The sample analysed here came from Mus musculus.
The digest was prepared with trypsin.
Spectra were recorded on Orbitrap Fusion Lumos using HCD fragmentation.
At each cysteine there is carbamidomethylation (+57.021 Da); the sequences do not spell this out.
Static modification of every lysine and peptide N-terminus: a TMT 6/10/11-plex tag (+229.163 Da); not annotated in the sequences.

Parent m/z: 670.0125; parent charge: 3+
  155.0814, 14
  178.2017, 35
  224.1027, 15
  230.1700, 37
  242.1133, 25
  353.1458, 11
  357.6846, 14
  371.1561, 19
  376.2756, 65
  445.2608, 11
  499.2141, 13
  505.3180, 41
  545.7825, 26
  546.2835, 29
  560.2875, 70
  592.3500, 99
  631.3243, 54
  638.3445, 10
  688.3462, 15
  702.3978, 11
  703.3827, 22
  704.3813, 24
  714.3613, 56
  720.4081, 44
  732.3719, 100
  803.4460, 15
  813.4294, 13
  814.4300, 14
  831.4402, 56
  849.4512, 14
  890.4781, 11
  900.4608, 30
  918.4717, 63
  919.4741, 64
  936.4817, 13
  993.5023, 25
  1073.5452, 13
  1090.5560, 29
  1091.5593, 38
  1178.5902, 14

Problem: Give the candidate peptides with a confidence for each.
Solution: SQDATVSPGSEQSEK 99%

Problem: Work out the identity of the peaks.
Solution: 155.0814 internal PG; 224.1027 internal SPG-H2O; 230.1700 tag ion; 242.1133 internal SPG; 371.1561 internal PGSE; 376.2756 y1; 445.2608 b2; 499.2141 internal PGSEQ; 505.3180 y2; 545.7825 y8++; 546.2835 y8++ isotope; 560.2875 b3; 592.3500 y3; 631.3243 b4; 702.3978 y4-H2O; 703.3827 y4-NH3; 704.3813 a5; 714.3613 b5-H2O; 720.4081 y4; 732.3719 b5; 803.4460 a6; 813.4294 b6-H2O; 831.4402 b6; 849.4512 y5; 890.4781 a7; 900.4608 b7-H2O; 918.4717 b7; 919.4741 b7 isotope; 936.4817 y6; 993.5023 y7; 1090.5560 y8; 1091.5593 y8 isotope